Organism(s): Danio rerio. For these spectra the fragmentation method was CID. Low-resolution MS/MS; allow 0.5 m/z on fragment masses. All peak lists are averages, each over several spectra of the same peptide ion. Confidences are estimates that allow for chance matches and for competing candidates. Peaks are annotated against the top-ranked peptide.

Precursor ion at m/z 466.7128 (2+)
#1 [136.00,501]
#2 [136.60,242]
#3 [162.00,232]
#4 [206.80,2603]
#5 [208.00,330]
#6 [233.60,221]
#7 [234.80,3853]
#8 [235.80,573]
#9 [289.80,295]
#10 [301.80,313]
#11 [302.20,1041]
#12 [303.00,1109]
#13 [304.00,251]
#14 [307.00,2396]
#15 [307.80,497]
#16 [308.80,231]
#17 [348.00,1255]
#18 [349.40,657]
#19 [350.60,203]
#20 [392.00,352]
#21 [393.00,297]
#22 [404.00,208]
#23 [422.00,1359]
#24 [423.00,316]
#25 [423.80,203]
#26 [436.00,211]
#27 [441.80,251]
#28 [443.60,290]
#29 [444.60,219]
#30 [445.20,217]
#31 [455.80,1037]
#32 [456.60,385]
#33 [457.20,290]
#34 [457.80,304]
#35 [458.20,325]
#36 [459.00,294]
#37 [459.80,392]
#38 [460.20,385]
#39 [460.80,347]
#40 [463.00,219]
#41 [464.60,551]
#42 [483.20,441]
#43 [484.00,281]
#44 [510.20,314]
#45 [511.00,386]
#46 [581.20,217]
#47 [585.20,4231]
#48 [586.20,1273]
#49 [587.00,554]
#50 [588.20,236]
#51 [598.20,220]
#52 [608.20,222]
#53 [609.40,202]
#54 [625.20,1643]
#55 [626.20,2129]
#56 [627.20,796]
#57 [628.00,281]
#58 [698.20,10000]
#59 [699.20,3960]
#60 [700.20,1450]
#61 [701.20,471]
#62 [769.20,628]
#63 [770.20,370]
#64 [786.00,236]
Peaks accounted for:
307.00	y2 +C[+57.0215]K
422.00	y3 +D
585.20	y4 +Y
698.20	y5 +L
769.20	y6 +A
234.80	b2 +YA
348.00	b3 +L
626.20	b5 +YD
404.00	y3-H2O
608.20	b5-H2O
598.20	a5
423.00	y3 isotope
586.20	y4 isotope
627.20	b5 isotope
699.20	y5 isotope
770.20	y6 isotope
Rank 1: YALYDC[+57.0215]K (prob. 99%)
Modified residues: carbamidomethylation on C6
Formula: C42H61N9O13S
Bond coverage: 5 of 6
Order taken from the database: C6-K7